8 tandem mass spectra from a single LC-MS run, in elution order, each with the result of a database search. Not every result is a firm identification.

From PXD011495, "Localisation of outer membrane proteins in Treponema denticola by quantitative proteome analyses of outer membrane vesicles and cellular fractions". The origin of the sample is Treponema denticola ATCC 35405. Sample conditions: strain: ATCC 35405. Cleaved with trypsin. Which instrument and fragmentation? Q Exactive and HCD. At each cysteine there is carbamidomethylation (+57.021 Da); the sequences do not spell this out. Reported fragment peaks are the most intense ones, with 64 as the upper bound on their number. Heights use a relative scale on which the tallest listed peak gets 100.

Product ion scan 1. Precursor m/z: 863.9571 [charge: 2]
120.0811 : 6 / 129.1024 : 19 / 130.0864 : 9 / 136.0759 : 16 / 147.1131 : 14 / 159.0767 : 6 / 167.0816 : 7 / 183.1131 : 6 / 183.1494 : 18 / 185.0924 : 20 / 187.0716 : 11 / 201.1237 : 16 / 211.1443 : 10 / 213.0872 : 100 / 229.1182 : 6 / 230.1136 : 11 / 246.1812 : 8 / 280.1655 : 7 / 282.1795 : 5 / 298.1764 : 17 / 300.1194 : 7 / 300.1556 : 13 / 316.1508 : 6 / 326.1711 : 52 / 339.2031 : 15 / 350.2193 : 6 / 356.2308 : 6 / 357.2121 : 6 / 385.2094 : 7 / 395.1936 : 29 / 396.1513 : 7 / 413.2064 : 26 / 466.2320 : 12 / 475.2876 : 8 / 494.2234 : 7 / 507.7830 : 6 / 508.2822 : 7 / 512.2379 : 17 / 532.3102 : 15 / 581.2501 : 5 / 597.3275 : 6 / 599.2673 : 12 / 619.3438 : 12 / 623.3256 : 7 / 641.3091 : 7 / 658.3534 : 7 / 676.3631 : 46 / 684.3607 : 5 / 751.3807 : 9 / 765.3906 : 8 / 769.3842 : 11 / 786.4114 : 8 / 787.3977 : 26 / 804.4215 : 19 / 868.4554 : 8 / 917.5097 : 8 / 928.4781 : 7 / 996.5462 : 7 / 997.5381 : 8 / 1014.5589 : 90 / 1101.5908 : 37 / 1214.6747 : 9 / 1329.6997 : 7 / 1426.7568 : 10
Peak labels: 129.1024: y1-18; 130.0864: y1-17; 147.1131: y1; 159.0767: a2; 167.0816: internal SP-18; 183.1131: internal LS-18; 183.1494: internal LP-28; 185.0924: internal SP; 187.0716: b2; 201.1237: internal LS; 211.1443: internal LP; 213.0872: internal PD; 229.1182: internal DL; 230.1136: internal TQ; 246.1812: y2; 280.1655: internal LSP-18; 298.1764: internal LSP; 300.1556: b3; 316.1508: internal DLS; 326.1711: internal DLP; 339.2031: internal PIQ; 356.2308: y3-18; 357.2121: y3-17; 413.2064: internal PDLS; 475.2876: y4; 494.2234: b5-18; 507.7830: y10^2; 508.2822: y10^2 M+1; 512.2379: b5; 532.3102: y5; 619.3438: y6; 658.3534: y7-18; 676.3631: y7; 786.4114: y8-18; 787.3977: y8-17; 804.4215: y8; 917.5097: y9; 996.5462: y10-18; 997.5381: y10-17; 1014.5589: y10; 1101.5908: y11; 1214.6747: y12; 1329.6997: y13; 1426.7568: y14
Top hit: ADLPDLSPIQGSGTQVK with an M+1 precursor
Reliability: secure, 99%
Chemical formula: C74H124N20O27
Intensity explained: 81%
Taxon: Treponema denticola
Measured neutral mass: 1725.900 Da (M+1 peak)
Order not shown by the fragments: A1-D2, T14-Q15

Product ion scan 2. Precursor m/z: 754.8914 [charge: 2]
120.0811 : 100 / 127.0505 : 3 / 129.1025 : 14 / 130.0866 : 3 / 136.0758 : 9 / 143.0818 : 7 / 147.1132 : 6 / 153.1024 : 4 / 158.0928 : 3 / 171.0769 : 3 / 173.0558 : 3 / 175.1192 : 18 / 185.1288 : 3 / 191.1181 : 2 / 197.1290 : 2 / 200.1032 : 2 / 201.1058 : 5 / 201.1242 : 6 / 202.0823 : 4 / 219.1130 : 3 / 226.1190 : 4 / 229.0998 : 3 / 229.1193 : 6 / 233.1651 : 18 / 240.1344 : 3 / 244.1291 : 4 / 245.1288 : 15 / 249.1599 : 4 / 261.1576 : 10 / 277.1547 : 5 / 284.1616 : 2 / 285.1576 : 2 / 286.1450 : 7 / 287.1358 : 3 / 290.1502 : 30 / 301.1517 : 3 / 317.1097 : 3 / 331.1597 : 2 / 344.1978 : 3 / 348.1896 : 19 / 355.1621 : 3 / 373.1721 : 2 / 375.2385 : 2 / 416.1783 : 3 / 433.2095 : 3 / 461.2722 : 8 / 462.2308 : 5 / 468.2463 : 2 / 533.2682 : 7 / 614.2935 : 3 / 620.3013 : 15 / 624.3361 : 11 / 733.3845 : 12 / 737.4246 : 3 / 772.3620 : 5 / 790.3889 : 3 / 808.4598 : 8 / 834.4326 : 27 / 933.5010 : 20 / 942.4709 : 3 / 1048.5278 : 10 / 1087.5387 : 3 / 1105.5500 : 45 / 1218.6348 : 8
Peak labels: 120.0811: imm F; 143.0818: b2; 158.0928: y1-17; 173.0558: internal GD; 175.1192: y1; 191.1181: internal AF-28; 201.1242: internal VT; 219.1130: internal AF; 233.1651: internal FI-28; 261.1576: internal FI; 287.1358: y2-17; 290.1502: b3; 373.1721: internal GDVT; 433.2095: internal FIGD; 462.2308: y4; 533.2682: y5; 620.3013: y6; 733.3845: y7; 834.4326: y8; 933.5010: y9; 1048.5278: y10; 1087.5387: y11-18; 1105.5500: y11; 1218.6348: y12
Top hit: AAFIGDVTLSASAER with an M+1 precursor
Reliability: secure, 99%
Chemical formula: C65H106N18O23
Intensity explained: 65%
Taxon: Treponema denticola
Measured neutral mass: 1507.768 Da (M+1 peak)
Order not shown by the fragments: S12-E14

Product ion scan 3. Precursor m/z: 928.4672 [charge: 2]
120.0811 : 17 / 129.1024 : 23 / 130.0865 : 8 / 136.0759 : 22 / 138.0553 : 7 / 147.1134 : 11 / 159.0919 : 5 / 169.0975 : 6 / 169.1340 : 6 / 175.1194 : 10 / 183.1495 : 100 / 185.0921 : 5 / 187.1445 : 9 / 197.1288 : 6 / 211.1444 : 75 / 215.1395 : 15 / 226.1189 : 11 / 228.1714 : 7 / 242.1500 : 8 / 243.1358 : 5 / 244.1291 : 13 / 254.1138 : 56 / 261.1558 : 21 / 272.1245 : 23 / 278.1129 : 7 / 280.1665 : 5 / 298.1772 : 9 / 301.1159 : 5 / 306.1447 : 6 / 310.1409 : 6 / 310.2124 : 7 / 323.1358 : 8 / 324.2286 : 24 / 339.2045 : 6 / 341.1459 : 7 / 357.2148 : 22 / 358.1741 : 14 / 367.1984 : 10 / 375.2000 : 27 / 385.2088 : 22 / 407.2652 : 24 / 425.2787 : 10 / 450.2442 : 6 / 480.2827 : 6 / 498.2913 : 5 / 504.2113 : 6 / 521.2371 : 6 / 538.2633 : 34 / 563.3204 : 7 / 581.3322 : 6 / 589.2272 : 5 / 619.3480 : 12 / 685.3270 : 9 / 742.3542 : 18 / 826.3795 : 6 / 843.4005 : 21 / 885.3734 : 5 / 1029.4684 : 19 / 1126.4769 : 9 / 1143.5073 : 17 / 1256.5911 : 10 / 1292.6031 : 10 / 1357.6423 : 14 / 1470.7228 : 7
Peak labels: 120.0811: imm F; 129.1024: y1-18; 130.0865: y1-17; 136.0759: imm Y; 147.1134: y1; 183.1495: internal PI-28; 185.0921: internal SP; 187.1445: internal LT-28; 197.1288: internal LT-18; 211.1444: internal PI; 215.1395: internal LT; 244.1291: a3; 254.1138: b3-18; 261.1558: y2; 272.1245: b3; 278.1129: internal YN; 280.1665: internal SPI-18; 298.1772: internal SPI; 301.1159: internal NGE; 306.1447: internal TGF; 324.2286: internal PIL; 357.2148: a4; 358.1741: y3-17; 367.1984: b4-18; 375.2000: y3; 385.2088: b4; 425.2787: internal PILT; 480.2827: b5-18; 498.2913: b5; 521.2371: y4-17; 538.2633: y4; 581.3322: b6-18; 685.3270: y5; 742.3542: y6; 826.3795: y7-17; 843.4005: y7; 1029.4684: y9; 1126.4769: y10-17; 1143.5073: y10; 1256.5911: y11; 1357.6423: y12; 1470.7228: y13
Top hit: SSPILTLNGETGFYNNK with an M+1 precursor
Reliability: secure, 99%
Chemical formula: C82H127N21O28
Intensity explained: 81%
Taxon: Treponema denticola
Measured neutral mass: 1854.920 Da (M+1 peak)
Order not shown by the fragments: S1-P3, G9-E10

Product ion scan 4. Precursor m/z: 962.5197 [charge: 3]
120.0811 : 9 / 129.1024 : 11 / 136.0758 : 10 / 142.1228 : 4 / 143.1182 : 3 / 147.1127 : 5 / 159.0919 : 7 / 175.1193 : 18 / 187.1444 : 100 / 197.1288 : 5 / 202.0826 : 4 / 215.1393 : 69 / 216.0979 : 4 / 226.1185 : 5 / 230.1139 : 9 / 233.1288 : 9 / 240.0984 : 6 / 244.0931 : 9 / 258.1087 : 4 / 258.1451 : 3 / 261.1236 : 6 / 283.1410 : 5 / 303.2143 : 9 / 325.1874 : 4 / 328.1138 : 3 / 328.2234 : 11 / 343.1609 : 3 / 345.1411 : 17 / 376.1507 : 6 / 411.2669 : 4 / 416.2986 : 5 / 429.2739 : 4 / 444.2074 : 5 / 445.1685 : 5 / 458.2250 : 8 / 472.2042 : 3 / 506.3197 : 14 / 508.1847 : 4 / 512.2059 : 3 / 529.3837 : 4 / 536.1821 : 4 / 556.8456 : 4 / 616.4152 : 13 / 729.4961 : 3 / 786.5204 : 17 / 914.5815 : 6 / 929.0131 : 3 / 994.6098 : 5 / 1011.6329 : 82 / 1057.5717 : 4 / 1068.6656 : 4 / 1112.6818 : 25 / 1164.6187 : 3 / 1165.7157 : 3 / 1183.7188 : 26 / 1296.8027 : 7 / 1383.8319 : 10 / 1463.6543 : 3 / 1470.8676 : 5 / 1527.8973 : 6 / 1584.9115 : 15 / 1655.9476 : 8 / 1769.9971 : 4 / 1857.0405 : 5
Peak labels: 175.1193: y1; 187.1444: a2; 197.1288: b2-18; 202.0826: internal SN; 215.1393: b2; 216.0979: internal QS; 226.1185: internal PQ; 230.1139: internal TQ; 240.0984: internal EQ-18; 244.0931: internal QD; 258.1087: internal EQ; 258.1451: internal GLS; 283.1410: internal PQG; 303.2143: y2; 328.2234: b3; 343.1609: internal QDV; 345.1411: internal TQD; 416.2986: y3; 429.2739: b4; 444.2074: internal TQDV; 458.2250: internal LTQD; 472.2042: internal QDVE; 506.3197: y9^2; 529.3837: y4; 556.8456: y10^2; 616.4152: y5; 729.4961: y6; 786.5204: y7; 914.5815: y8; 929.0131: y19^2; 994.6098: y9-17; 1011.6329: y9; 1057.5717: y21^2; 1112.6818: y10; 1164.6187: y23^2; 1165.7157: y11-18; 1183.7188: y11; 1296.8027: y12; 1383.8319: y13; 1470.8676: y14; 1527.8973: y15; 1584.9115: y16; 1655.9476: y17; 1769.9971: y18
Top hit: TILTQDVEQSNAGGSSLATPQGLSLIKR with an M+1 precursor
Reliability: secure, 99%
Chemical formula: C122H210N36O44
Intensity explained: 84%
Taxon: Treponema denticola
Measured neutral mass: 2884.537 Da (M+1 peak)
Order not shown by the fragments: T1-I2, D6-V7, E8-Q9

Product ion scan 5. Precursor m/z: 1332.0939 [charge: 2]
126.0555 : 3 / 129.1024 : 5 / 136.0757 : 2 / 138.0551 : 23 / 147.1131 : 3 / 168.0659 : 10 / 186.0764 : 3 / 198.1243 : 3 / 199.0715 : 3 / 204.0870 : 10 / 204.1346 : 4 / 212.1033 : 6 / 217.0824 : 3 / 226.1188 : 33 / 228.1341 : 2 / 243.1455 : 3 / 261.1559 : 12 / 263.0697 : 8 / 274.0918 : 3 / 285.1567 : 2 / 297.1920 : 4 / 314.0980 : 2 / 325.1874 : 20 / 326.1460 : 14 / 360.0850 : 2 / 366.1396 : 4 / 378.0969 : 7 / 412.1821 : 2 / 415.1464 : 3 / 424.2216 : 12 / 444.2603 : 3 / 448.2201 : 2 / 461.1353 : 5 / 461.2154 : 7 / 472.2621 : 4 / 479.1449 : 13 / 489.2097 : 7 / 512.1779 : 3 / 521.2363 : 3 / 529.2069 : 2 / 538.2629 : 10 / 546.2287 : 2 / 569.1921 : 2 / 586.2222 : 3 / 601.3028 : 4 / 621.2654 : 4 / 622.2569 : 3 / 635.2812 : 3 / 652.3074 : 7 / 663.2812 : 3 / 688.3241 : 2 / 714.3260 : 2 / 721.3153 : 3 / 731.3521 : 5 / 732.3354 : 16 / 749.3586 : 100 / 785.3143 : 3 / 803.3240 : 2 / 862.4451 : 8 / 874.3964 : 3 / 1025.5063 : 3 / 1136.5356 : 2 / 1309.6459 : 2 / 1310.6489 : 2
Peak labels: 129.1024: y1-18; 136.0757: imm Y; 147.1131: y1; 198.1243: internal PQ-28; 199.0715: b2-64; 204.1346: y2; 212.1033: internal PN; 217.0824: internal DT; 226.1188: internal PQ; 228.1341: internal QV; 243.1455: y3-18; 261.1559: y3; 263.0697: b2; 285.1567: internal GVQ; 314.0980: b3-64; 325.1874: internal PQV; 326.1460: internal PNN; 360.0850: b3-18; 378.0969: b3; 415.1464: b4-64; 424.2216: y4; 448.2201: internal GVQY; 461.1353: b4-18; 479.1449: b4; 489.2097: internal PNNY; 521.2363: y5-17; 538.2629: y5; 546.2287: internal PNNYG; 601.3028: internal PQVFE; 635.2812: y6-17; 652.3074: y6; 732.3354: y7-17; 749.3586: y7; 785.3143: b7-18; 803.3240: b7; 862.4451: y8; 1025.5063: y9; 1136.5356: y10-17; 1309.6459: y12; 1310.6489: y12 M+1
Top hit: M[+15.9949]DDTPQVFESADGVQYIPNNYGGK with an M+2 precursor
Reliability: probable, 95%
Chemical formula: C115H169N29O42S
Intensity explained: 76%
Taxon: Treponema denticola
Measured neutral mass: 2662.173 Da (M+2 peak)
Order not shown by the fragments: M1-D2, P5-V7, F8-D12, G13-Q15

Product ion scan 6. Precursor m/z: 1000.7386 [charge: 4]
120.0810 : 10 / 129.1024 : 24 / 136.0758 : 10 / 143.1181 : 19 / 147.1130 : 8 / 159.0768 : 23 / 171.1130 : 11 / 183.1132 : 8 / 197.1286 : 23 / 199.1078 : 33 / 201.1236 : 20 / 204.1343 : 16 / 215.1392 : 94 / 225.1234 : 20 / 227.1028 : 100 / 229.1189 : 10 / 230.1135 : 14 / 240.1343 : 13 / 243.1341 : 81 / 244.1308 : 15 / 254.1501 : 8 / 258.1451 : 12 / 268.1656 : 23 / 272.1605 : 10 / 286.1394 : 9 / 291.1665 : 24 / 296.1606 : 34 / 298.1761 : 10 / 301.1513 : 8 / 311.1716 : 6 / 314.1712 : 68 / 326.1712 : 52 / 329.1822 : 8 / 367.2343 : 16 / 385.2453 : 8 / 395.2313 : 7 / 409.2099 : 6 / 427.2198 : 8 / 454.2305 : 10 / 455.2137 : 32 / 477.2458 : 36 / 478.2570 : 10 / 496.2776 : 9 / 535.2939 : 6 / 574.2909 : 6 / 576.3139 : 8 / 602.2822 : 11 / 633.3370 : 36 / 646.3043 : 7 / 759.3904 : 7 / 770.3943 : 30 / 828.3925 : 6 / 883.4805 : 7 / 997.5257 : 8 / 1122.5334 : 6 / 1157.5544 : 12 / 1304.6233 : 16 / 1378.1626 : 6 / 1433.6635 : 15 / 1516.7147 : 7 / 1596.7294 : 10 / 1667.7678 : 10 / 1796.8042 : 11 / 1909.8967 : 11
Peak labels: 120.0810: imm F; 129.1024: y1-18; 136.0758: imm Y; 143.1181: internal AV-28; 147.1130: y1; 159.0768: internal TG; 171.1130: internal AV; 183.1132: internal VT-18; 199.1078: internal PE-28; 201.1236: internal VT; 204.1343: y2; 215.1392: a2; 225.1234: b2-18; 227.1028: internal PE; 229.1189: internal EV; 230.1135: internal TGA; 240.1343: internal VTG-18; 243.1341: b2; 244.1308: internal DK; 254.1501: internal AVT-18; 258.1451: internal VTG; 272.1605: internal AVT; 291.1665: y3; 296.1606: b3-18; 314.1712: b3; 326.1712: internal PEV; 329.1822: internal AVTG; 385.2453: internal LAVT; 395.2313: b4-18; 455.2137: internal PEVE; 477.2458: y4; 496.2776: b5-18; 576.3139: y5; 602.2822: internal PEVEF; 633.3370: y6; 770.3943: y7; 883.4805: y8; 997.5257: y9; 1122.5334: b30^3; 1157.5544: y10; 1304.6233: y11; 1378.1626: y24^2; 1433.6635: y12; 1596.7294: y13; 1667.7678: y14; 1796.8042: y15; 1909.8967: y16
Top hit: ELAVTGAPEVEFSLTSDDKVIEAYEFCNLHGVWSGK with an M+2 precursor
Reliability: secure, 99%
Chemical formula: C179H269N43O59S
Intensity explained: 86%
Taxon: Treponema denticola
Measured neutral mass: 3998.925 Da (M+2 peak)
Order not shown by the fragments: E1-L2, V4-F12, S13-V20

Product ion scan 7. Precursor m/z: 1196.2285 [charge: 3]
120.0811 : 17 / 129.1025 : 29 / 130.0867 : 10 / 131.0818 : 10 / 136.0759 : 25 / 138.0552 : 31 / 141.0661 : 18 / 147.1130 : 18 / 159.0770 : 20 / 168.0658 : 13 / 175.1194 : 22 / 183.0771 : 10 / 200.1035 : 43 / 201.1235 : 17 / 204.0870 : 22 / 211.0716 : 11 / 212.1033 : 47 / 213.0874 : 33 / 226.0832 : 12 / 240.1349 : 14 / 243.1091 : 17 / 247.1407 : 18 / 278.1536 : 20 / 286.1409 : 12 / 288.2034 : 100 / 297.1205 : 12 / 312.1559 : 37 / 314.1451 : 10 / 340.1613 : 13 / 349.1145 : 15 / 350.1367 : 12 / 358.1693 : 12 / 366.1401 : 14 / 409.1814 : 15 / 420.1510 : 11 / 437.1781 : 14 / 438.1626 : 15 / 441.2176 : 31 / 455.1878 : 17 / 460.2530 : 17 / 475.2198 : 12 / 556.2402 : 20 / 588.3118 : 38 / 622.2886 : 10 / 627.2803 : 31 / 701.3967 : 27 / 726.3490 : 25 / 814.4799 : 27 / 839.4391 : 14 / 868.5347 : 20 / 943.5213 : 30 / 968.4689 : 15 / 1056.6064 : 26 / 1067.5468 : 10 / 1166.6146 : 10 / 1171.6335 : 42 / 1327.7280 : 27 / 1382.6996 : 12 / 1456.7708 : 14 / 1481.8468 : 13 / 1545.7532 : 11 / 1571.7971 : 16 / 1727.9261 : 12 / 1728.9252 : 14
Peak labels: 120.0811: imm F; 129.1025: y1-18; 130.0867: y1-17; 131.0818: a2; 136.0759: imm Y; 141.0661: b2-18; 147.1130: y1; 159.0770: b2; 212.1033: b3-18; 278.1536: y2; 286.1409: internal VAD; 312.1559: internal PDV; 314.1451: y5^2; 340.1613: b4-18; 350.1367: internal ADY; 358.1693: b4; 441.2176: y3; 455.1878: b5-17; 475.2198: internal PDVY; 556.2402: y4; 622.2886: internal PDVYF; 627.2803: y5; 726.3490: y6; 839.4391: y7; 968.4689: y8; 1067.5468: y9; 1166.6146: y10; 1382.6996: y12; 1545.7532: y13
Top hit: GTAQNPDVYFQAAEASN[+0.9840]KFYTDVVEIVADYMK with an M+1 precursor
Reliability: uncertain, 50%
Other candidates: GTAQN[+0.9840]PDVYFQAAEASNKFYTDVVEIVADYMK with an M+1 precursor (outside chance, 25%); GTAQNPDVYFQ[+0.9840]AAEASNKFYTDVVEIVADYMK with an M+1 precursor (outside chance, 10%)
Taxon: Treponema denticola
Measured neutral mass: 3585.664 Da (M+1 peak)

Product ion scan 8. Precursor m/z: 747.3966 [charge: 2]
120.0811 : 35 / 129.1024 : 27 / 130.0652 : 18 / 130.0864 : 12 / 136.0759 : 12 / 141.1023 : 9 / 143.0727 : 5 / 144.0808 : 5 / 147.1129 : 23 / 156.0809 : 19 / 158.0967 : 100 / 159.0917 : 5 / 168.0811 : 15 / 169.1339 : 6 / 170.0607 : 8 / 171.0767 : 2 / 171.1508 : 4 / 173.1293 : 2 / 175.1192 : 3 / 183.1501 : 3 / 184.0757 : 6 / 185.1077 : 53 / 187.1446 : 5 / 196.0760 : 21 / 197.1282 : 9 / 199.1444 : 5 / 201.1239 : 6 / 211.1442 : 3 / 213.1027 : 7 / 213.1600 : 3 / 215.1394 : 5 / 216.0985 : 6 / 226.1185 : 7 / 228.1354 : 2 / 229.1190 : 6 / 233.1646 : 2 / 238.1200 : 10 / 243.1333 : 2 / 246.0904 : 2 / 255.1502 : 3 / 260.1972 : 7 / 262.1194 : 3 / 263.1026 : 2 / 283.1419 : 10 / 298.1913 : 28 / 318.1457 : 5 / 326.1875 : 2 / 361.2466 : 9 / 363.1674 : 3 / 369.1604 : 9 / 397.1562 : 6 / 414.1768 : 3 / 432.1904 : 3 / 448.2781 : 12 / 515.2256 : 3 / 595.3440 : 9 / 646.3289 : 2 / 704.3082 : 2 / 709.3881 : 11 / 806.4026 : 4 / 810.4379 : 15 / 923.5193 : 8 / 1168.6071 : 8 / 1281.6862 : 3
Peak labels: 120.0811: imm F; 129.1024: y1-18; 130.0864: y1-17; 147.1129: y1; 159.0917: imm W; 185.1077: a1; 213.1027: b1; 228.1354: internal LGG; 246.0904: internal GGM; 260.1972: y2; 298.1913: a2; 326.1875: b2; 361.2466: y3; 363.1674: internal TNF; 448.2781: y4; 595.3440: y5; 709.3881: y6; 810.4379: y7; 923.5193: y8; 1168.6071: y11; 1281.6862: y12
Top hit: [+26.0157]-WLGGMLTNFSTIK
Reliability: probable, 90%
Intensity explained: 44%
Taxon: Treponema denticola
Measured neutral mass: 1492.779 Da
Order not shown by the fragments: G3-M5